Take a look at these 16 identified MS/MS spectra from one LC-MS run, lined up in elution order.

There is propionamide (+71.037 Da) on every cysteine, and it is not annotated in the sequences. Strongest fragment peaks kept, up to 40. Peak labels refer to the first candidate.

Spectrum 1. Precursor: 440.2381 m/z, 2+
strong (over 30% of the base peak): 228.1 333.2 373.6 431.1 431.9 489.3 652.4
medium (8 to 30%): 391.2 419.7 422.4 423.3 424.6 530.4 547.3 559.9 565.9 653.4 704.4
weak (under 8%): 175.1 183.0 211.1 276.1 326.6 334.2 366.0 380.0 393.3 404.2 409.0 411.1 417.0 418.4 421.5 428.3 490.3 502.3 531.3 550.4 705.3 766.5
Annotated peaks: y1 +R 175.1; y2 +T 276.1; y3 +G 333.2; y5 +GV 489.3; y6 +Y 652.4; y7 +N 766.5; b2 +LN 228.1; b3 +Y 391.2; b5 +GV 547.3; b2-NH3 211.1; precursor-H2O++ 431.1; y5 M+1 490.3; y6 M+1 653.4
Best match: LNYGVGTR
ID confidence: 99%
Also possible: n/a

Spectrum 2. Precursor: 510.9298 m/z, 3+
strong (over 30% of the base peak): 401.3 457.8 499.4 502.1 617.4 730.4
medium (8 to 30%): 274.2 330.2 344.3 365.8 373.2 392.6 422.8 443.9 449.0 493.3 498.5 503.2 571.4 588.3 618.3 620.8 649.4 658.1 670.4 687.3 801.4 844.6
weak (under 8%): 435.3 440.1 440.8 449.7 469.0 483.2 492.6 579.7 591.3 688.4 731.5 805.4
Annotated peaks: y2 +VR 274.2; y3 +V 373.2; y5 +DE 617.4; y6 +L 730.4; y6++ 365.8; y7 +N 844.6; y7++ 422.8; y11++ 658.1; b5 588.3; b6 +V 687.3; b6++ 344.3; b7 +N 801.4; b7++ 401.3; b8++ +L 457.8; b10++ +DE 579.7; y5 M+1 618.3; b6 M+1 688.4; y6 M+1 731.5
Best match: TDKENVNLDEVVR
ID confidence: 99%
Also possible: n/a

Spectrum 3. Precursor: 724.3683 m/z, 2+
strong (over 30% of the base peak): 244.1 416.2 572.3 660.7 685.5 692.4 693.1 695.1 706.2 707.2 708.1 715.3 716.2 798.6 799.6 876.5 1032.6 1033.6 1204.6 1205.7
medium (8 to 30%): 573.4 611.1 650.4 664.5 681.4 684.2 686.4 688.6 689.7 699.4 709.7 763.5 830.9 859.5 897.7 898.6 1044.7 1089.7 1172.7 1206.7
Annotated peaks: y2 +PK 244.1; y4 +GD 416.2; y6 +GV 572.3; y7 +L 685.5; y8 +I 798.6; y9 +V 897.7; y10 +M[+15.9949] 1044.7; y11 +Q 1172.7; y12++ +M[+15.9949] 660.7; b6 650.4; b7 +I 763.5; b8 +L 876.5; b10 +GV 1032.6; b11 +G 1089.7; b12 +D 1204.6; b8-NH3 859.5; precursor-H2O++ 715.3; y6 M+1 573.4; y7 M+1 686.4; b10 M+1 1033.6; b12 M+1 1205.7
Best match: AGM[+15.9949]QM[+15.9949]VILGVGDPK
ID confidence: 99%
Also possible: n/a

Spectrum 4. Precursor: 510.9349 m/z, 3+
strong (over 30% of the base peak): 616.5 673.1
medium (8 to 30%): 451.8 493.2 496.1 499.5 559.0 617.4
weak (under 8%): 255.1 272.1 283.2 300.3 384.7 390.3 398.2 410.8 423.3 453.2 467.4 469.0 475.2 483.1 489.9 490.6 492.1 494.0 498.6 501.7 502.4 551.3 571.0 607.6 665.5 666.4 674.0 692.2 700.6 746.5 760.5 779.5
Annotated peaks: y7 746.5; y8++ +R 451.8; y10++ +TI 559.0; y11++ +D 616.5; y12++ +L 673.1; y9-H2O++ 499.5
Best match: WLDTIRDQEGGLK
ID confidence: 99%
Also possible: n/a

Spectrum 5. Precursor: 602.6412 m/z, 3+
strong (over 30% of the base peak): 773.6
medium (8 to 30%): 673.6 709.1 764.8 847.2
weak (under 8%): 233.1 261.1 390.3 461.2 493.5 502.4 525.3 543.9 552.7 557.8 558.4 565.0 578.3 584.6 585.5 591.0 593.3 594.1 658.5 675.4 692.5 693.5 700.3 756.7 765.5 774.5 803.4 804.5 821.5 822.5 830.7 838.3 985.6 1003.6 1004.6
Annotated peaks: y5 578.3; y6 +N 692.5; y12++ 673.6; y13++ +A 709.1; y14++ +E 773.6; y15++ +F 847.2; b3 +IFE 390.3; b4 +A 461.2; b9 985.6; b9++ 493.5; b10++ +E 557.8; b15++ 830.7; y6-NH3 675.4; y7-H2O 803.4; a2 233.1; b14++ or y14-H2O++ 764.8; y6 M+1 693.5
Best match: IFEAPKDLAENSNVMK
ID confidence: 99%
Also possible: n/a

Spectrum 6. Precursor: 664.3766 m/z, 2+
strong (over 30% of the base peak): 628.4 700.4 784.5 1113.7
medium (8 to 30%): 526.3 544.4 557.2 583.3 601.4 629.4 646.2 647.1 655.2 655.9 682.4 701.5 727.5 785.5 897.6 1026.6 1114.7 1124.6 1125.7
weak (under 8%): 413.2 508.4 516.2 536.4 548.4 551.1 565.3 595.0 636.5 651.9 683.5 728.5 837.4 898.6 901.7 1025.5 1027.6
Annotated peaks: y6 628.4; y7 +V 727.5; y8 +G 784.5; y9 +L 897.6; y10 +E 1026.6; y11 +S 1113.7; b5 544.4; b6 +G 601.4; b7 +V 700.4; b10 +PEV 1025.5; b11 +V 1124.6; y11-H2O++ 548.4; b4-H2O 413.2; b5-H2O 526.3; b6-H2O 583.3; b7-H2O 682.4; a5 516.2; y6 M+1 629.4; b7-H2O M+1 683.5; b7 M+1 701.5; y7 M+1 728.5; y8 M+1 785.5; y9 M+1 898.6; y10 M+1 1027.6; y11 M+1 1114.7; b11 M+1 1125.7
Best match: TLSELGVPEVVGK
ID confidence: 99%
Also possible: n/a

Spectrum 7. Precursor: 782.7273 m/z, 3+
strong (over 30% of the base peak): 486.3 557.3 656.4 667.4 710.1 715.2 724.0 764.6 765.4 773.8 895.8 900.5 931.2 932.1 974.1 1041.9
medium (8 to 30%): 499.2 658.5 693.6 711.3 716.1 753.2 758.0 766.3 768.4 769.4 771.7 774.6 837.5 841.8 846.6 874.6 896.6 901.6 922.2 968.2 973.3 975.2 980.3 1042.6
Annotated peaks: y4 486.3; y5 +A 557.3; y6 +V 656.4; y8 +IM 900.5; y18++ 1041.9; b11++ 667.4; b12++ +I 724.0; b16++ 931.2; y7-H2O 769.4; b11-H2O++ 658.5; b15++ or y15++ 895.8; y8 M+1 901.6
Best match: TYGYAYDKQENIIMVAPLEK
ID confidence: 90%
Also possible: n/a

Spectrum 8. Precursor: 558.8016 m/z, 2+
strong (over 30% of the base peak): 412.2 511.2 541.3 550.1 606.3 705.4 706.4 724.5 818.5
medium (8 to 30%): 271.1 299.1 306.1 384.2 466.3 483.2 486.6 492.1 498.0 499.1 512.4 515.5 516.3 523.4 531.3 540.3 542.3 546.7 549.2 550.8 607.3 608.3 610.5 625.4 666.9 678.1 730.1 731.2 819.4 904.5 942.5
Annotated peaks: y2 +MR 306.1; y3 +W 492.1; y4 +N 606.3; y5 +V 705.4; y6 +L 818.5; y7++ +I 466.3; b4 299.1; b5 +L 412.2; b6 +V 511.2; b7 +N 625.4; b9 +WM 942.5; a4 271.1; precursor-H2O++ 550.1; b6 M+1 512.4; y5 M+1 706.4; y6 M+1 819.4
Best match: GGAILVNWMR
ID confidence: 99%
Also possible: n/a

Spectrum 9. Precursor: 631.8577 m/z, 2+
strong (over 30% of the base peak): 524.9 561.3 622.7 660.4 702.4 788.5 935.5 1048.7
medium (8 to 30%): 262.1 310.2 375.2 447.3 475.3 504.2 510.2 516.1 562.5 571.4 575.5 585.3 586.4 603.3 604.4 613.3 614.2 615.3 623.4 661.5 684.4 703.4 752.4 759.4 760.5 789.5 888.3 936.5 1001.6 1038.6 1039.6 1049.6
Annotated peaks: y2 +SR 262.1; y3 +I 375.2; y4 +E 504.2; y5 +G 561.3; y6 +V 660.4; y7 +Q 788.5; y8 +F 935.5; y9 +L 1048.7; y9++ 524.9; b4 475.3; b5 +Q 603.3; b6 +V 702.4; b7 +G 759.4; b9 +EI 1001.6; b3-H2O 310.2; b6-H2O 684.4; a4 447.3; precursor-H2O++ 622.7; y5 M+1 562.5; y6 M+1 661.5; b6 M+1 703.4; y7 M+1 789.5; y8 M+1 936.5; y9 M+1 1049.6
Best match: ITLFQVGEISR
ID confidence: 99%
Also possible: n/a

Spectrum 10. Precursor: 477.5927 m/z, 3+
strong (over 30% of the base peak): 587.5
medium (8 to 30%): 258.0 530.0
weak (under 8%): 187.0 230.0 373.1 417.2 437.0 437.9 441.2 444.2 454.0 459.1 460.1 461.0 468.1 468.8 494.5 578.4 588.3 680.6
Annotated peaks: y7++ 437.9; y8++ +L 494.5; y9++ +A 530.0; y10++ +D 587.5; y11++ +W 680.6; y11+++ 454.0; b2 +AW 258.0; b4 +DA 444.2; a2 230.0
Best match: AWDALEELKLSR
ID confidence: 90%
Also possible: n/a

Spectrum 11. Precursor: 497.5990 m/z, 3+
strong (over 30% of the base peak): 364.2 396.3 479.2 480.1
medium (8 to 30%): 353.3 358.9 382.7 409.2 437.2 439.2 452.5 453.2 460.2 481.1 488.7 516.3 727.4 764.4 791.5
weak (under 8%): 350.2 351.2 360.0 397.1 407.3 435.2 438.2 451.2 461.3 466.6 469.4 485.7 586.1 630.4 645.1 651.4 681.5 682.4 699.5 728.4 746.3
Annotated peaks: y4 460.2; y7 +PGL 727.4; y7++ 364.2; y12++ 645.1; b6 651.4; b7 +L 764.4; b7++ 382.7; b10++ +PGL 516.3; a4 437.2
Best match: TTYVDALPGLIDGR
ID confidence: 90%
Also possible: n/a

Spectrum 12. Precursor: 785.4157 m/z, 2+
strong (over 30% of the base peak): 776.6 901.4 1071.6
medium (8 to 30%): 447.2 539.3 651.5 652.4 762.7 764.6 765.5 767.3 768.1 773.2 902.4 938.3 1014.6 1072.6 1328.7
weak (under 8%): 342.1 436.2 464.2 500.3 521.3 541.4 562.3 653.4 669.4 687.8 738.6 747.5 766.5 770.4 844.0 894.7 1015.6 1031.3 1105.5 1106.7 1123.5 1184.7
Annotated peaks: y4 447.2; y5 +D 562.3; y8 +LPE 901.4; y9 +L 1014.6; y10 +G 1071.6; y11 +I 1184.7; y13 +GS 1328.7; b7 669.4; b11 1123.5; y7-H2O 770.4; b6-NH3 539.3; b7-H2O 651.5; b7-NH3 652.4; b8-H2O 764.6; precursor-H2O++ 776.6; b7-NH3 M+1 653.4; y8 M+1 902.4; y9 M+1 1015.6; y10 M+1 1072.6
Best match: QLGSIGLLPEDWGGK
ID confidence: 99%
Also possible: n/a

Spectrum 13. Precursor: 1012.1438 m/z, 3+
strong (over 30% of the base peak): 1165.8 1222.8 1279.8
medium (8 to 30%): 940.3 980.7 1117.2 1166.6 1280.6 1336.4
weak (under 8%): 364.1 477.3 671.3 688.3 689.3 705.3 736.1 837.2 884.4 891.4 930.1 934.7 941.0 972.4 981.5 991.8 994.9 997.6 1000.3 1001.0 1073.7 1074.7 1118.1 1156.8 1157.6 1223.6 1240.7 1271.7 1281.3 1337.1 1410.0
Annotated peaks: y9 997.6; y11 +QD 1240.7; y15++ 837.2; y16++ +W 930.1; y17++ +T 980.7; y18++ +W 1073.7; y19++ +S 1117.2; y20++ +P 1165.8; y21++ +N 1222.8; y22++ +N 1279.8; y23++ +I 1336.4; y23+++ 891.4; y24++ +F 1410.0; y24+++ 940.3; b3 +TDF 364.1; b6 +INN 705.3; b6-NH3 688.3; b6-NH3 M+1 689.3
Best match: TDFINNPSWTWTTTEQDIGSHSIEVR
ID confidence: 99%
Also possible: n/a

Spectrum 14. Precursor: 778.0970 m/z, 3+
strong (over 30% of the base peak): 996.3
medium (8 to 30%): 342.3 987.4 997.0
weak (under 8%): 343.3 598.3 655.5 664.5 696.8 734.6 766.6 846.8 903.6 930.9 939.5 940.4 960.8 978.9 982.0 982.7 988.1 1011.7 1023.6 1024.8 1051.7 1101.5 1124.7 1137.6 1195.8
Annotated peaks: y3 +PLI 342.3; y10 1023.6; b12 1124.7; b13++ +A 598.3; b14++ +N 655.5; b18++ 846.8; b20++ +DA 939.5; b21++ +I 996.3; b23++ +PL 1101.5; b21-H2O++ or b21-NH3++ 987.4
Best match: ALGKPTGDLSALANPDAVDAIPLI
ID confidence: 90%
Also possible: n/a

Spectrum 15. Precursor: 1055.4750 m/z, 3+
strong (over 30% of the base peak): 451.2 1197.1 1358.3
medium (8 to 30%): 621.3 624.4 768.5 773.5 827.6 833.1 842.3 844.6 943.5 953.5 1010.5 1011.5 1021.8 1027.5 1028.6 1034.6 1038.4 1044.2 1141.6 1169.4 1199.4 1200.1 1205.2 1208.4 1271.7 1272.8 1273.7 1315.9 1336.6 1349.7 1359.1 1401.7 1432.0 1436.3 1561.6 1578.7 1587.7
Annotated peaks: y3 +FER 451.2; y5 +GI 621.3; y6 +M[+15.9949] 768.5; y8 +NA 953.5; y9 +G 1010.5; y10 +M 1141.6; y12 +ME 1401.7; y14 +GE 1587.7; b8 773.5; b9 +A 844.6; b13 1336.6; b23++ 1199.4; b24++ +M[+15.9949] 1272.8; b11-NH3 1027.5; b11-NH3 M+1 1028.6
Best match: NAM[+15.9949]NAAALASIYEQIGEMEMGNAM[+15.9949]GIFER
ID confidence: 90%
Also possible: n/a

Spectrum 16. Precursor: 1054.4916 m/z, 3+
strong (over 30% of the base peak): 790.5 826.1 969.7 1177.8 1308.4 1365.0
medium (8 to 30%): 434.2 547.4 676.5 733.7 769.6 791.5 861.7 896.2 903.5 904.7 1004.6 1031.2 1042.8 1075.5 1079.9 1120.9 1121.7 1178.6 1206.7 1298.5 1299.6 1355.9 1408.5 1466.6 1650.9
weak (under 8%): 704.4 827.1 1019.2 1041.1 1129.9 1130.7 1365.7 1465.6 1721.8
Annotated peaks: y4 434.2; y5 +I 547.4; y6 +E 676.5; y7 +N 790.5; y8 +L 903.5; y9 +T 1004.6; y10 +A 1075.5; y11 +M 1206.7; b12 1298.5; b14 +PA 1466.6; b15++ +A 769.6; b16 +I 1650.9; b16++ 826.1; b17 +A 1721.8; b17++ 861.7; b21++ 1079.9; b22++ +T 1129.9; b25++ +LNE 1308.4; b26++ +I 1365.0; b27++ +S 1408.5; b28++ +D 1465.6; b18-H2O++ 896.2; b19-H2O++ 969.7; b23-H2O++ 1177.8; b26-H2O++ 1355.9; y7 M+1 791.5; y8 M+1 904.7; b12 M+1 1299.6
Best match: M[+15.9949]GPGIM[+15.9949]NTFTDTPAAIASFMATLNEISDGR
ID confidence: 90%
Also possible: n/a

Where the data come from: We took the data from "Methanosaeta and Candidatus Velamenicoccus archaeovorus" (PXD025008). Metaproteomics of a methanogenic limonene-degrading enrichment culture containing Methanosaeta and the Omnitrophica (OP3) epibiont Candidatus Velamenicoccus archaeovorus, to study its predatory metabolism. Two replicate cultures were split by differential centrifugation into three cell fractions (10kS cells, 100S aggregates, 100S cells), each separated by SDS-PAGE into 10 gel slices. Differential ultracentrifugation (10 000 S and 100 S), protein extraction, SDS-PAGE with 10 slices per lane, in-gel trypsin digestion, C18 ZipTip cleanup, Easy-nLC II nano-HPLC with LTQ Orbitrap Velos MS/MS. Conditions of this sample: run type: fraction series; organism: Methanosaeta and Candidatus Velamenicoccus archaeovorus (enrichment culture); material: cells; medium: methanogenic medium with limonene as carbon source; fraction: gel slice 01. Proteins were cut into peptides with trypsin. Acquisition details: instrument LTQ Orbitrap Velos, fragmentation CID. Expect fragment mass errors of up to 0.5 m/z.